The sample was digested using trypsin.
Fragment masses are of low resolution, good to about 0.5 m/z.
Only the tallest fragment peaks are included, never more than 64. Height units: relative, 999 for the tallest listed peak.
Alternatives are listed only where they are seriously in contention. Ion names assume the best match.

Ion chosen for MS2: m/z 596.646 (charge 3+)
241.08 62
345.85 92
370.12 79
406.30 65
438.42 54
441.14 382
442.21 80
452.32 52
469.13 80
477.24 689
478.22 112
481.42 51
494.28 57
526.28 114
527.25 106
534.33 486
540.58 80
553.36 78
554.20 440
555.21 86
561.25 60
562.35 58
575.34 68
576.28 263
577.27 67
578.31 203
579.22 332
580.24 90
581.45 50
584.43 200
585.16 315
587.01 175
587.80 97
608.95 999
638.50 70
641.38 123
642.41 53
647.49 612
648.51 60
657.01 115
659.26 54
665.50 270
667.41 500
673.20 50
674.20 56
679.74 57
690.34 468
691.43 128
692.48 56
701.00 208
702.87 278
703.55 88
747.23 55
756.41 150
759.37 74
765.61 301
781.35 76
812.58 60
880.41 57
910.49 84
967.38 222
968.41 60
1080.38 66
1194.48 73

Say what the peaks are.
m/z 241.08: b2-H2O
m/z 345.85: y6(2+)
m/z 370.12: b3-H2O
m/z 441.14: b4-H2O
m/z 442.21: b4-H2O 13C
m/z 477.24: y4
m/z 478.22: y4 13C
m/z 576.28: y5
m/z 577.27: y5 13C
m/z 608.95: y11(2+)
m/z 647.49: b12-H2O(2+)
m/z 665.50: y12(2+)
m/z 690.34: y6
m/z 691.43: y6 13C
m/z 701.00: y13(2+)
m/z 765.61: y14(2+)
m/z 812.58: b15-H2O(2+)
m/z 910.49: b8-H2O
m/z 967.38: b9-H2O

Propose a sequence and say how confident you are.
EEEAIKLDGLNVAQMK, probability 99%

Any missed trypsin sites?
Uncut after K6; total 1.

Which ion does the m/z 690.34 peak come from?
At m/z 690.34: y6, corresponding to the last 6 residues (NVAQMK), charge 1+.

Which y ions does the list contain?
y4, y5, y6, y11, y12, y13 and y14.

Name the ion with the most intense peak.
m/z: 608.95 | Ion: y11(2+) | Description: the last 11 residues (KLDGLNVAQMK), charge 2+